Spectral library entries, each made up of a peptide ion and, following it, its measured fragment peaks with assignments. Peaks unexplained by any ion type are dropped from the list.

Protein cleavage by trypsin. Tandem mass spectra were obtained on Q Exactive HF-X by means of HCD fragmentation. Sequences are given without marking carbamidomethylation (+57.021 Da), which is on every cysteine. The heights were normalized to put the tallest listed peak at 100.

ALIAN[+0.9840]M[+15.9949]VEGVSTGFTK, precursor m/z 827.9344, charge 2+
120.083	36	immonium F
129.104	27	y(1)-18
147.115	13	y(1)
157.136	44	a(2)
185.131	100	b(2)
226.122	8	GVS-18 internal
235.078	11	N[+0.9840]M[+15.9949]-28 internal
244.134	12	GVS internal
248.164	13	y(2)
263.073	16	N[+0.9840]M[+15.9949] internal
298.217	81	b(3)
300.160	8	IAN[+0.9840] internal
334.112	19	AN[+0.9840]M[+15.9949] internal
369.255	18	b(4)
390.202	9	y(8)-17^2+
452.260	19	y(4)
553.309	15	y(5)
640.340	43	y(6)
735.867	13	y(14)^2+
796.433	56	y(8)
925.477	51	y(9)
1024.544	56	y(10)
1171.573	12	y(11)
1222.609	20	y(12)-64
1286.609	50	y(12)
1293.647	20	y(13)-64
1357.651	43	y(13)
Posterior probability: 99%

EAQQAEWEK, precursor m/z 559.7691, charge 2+
101.073	73	immonium Q
102.057	20	a(1)
129.104	90	y(1)-18
130.088	40	y(1)-17
147.115	85	y(1)
159.094	15	immonium W
173.095	44	a(2)
183.079	77	b(2)-18
200.106	41	AQ internal
201.090	19	b(2)
257.129	19	QQ internal
258.149	39	y(2)-18
276.159	45	y(2)
311.139	100	b(3)-18
316.134	16	EW internal
328.165	16	AQQ internal
329.151	17	b(3)
439.201	34	b(4)-18
440.187	14	b(4)-17
450.721	57	y(7)-18^2+
462.241	75	y(3)
510.237	18	b(5)-18
573.278	26	y(4)-18
591.288	58	y(4)
662.323	97	y(5)
773.360	44	y(6)-17
790.383	65	y(6)
901.408	26	y(7)-17
Posterior probability: 99%